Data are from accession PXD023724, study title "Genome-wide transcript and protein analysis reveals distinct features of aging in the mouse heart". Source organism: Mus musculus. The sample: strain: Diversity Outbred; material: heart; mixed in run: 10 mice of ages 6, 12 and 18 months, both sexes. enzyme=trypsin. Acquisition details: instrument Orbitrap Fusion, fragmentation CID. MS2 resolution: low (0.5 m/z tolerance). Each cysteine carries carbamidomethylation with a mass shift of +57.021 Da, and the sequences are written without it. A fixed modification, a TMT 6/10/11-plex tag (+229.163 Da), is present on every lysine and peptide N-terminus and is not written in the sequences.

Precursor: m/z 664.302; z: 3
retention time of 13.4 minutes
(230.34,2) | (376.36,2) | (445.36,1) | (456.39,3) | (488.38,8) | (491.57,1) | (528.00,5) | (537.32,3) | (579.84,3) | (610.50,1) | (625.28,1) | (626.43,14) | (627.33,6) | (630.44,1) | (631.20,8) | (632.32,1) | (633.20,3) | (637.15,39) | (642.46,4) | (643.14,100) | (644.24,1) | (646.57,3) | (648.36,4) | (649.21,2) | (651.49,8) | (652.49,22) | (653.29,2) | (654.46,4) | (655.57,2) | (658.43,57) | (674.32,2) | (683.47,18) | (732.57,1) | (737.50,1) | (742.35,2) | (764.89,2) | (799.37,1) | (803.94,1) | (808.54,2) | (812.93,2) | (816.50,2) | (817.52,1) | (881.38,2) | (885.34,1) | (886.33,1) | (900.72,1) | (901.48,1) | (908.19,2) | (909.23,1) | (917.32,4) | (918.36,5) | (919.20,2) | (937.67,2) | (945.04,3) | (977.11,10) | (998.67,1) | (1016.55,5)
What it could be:
* HSGDFGADAQGAM[Oxidation]SK, carrying a calcium ion in place of two protons (+37.947 Da) at an undetermined site (90%)
Source protein: Myoglobin (Mb, P04247)
Protein positions: 120-134
Marked peaks:
- y1, 376.36
- b8++, 528.00
- b4, 626.43
- parent-H2O+++, 658.43
- y11++, 683.47
- y14++, 812.93
- y7, 937.67